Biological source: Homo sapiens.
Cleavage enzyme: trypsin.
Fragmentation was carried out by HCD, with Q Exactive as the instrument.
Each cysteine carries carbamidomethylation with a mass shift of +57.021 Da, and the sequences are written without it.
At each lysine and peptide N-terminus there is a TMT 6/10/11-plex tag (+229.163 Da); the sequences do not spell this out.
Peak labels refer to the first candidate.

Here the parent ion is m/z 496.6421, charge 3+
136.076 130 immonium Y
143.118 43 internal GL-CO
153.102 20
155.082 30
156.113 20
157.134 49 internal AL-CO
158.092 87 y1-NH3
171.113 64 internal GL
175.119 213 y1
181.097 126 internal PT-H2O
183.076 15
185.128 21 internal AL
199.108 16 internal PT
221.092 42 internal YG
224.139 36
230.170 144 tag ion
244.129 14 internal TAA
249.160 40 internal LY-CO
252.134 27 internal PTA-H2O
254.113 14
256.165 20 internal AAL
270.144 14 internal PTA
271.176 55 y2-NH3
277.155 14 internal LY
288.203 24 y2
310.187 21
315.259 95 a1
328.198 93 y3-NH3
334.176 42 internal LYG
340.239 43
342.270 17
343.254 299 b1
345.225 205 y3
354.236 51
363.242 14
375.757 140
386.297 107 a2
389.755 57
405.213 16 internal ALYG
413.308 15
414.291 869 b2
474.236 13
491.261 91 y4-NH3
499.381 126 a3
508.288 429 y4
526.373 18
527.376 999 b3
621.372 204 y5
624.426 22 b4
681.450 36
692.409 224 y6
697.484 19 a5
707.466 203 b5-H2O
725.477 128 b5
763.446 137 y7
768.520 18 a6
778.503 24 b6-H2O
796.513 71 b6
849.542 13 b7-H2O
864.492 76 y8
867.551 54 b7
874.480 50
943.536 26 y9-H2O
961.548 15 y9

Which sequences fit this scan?
1) LALPTAALYGLR - very strong

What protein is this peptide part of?
Tensin-2 (TNS2, Q63HR2), residues 697 to 708.